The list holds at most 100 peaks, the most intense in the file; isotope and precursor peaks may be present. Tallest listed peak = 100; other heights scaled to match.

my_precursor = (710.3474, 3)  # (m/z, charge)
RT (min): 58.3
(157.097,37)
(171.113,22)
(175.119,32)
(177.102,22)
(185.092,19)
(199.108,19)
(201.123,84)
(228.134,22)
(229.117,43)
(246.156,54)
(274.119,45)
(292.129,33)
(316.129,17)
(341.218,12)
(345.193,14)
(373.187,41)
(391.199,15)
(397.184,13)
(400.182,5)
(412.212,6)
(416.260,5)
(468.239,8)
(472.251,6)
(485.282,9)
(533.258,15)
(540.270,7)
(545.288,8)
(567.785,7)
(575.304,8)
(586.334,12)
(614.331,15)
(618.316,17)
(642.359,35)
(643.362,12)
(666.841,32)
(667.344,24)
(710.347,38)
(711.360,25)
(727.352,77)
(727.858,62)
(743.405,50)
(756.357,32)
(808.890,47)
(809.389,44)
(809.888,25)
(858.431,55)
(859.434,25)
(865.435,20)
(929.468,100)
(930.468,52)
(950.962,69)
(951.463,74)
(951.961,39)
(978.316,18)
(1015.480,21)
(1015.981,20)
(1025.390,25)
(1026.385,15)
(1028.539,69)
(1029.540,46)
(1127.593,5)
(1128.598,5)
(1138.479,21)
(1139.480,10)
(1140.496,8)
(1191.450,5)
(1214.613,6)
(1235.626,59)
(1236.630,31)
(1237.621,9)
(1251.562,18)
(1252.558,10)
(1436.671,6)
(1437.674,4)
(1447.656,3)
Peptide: VEGNLYPEYLEDRQTFR (confidence 90%)
Mods: none
Formula: C95H141N25O31
Explained intensity: 37%
Residues the ladder does not order: G3-N4, P7-F16
Marked peaks: 201.123: a2, 727.352: y11(2+), 951.463: y15(2+) isotope, 950.962: y15(2+), 727.858: y11(2+) isotope, 808.890: y12(2+), 809.389: y12(2+) isotope, 229.117: b2, 951.961: y15(2+) 2nd isotope, 710.347: precursor(3+), 756.357: b7-NH3, 175.119: y1, 809.888: y12(2+) 2nd isotope, 1015.480: y16(2+), 1015.981: y16(2+) isotope, 865.435: y13(2+), 345.193: y5-H2O(2+), 1436.671: y11-NH3, 400.182: b4, 1437.674: y11-NH3 isotope
Probable second peptide in the scan: GFSVVADTPELQR, charge 2, m/z 709.87; its peaks: 292.129: b3, 391.199: b4, 416.260: y3, 642.359: y5, 743.405: y6, 858.431: y7, 929.468: y8, 1028.539: y9

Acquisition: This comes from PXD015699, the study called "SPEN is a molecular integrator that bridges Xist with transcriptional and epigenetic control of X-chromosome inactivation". Origin (species): Mus musculus. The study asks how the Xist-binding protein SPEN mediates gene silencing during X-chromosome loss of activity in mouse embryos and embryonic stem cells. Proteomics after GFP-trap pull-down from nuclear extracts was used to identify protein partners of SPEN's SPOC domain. Recorded for this sample: material: nuclear extract; extract: GFP-trap immunoprecipitate. Proteolysis was carried out with trypsin. Fragmentation: HCD; instrument: Q Exactive HF-X.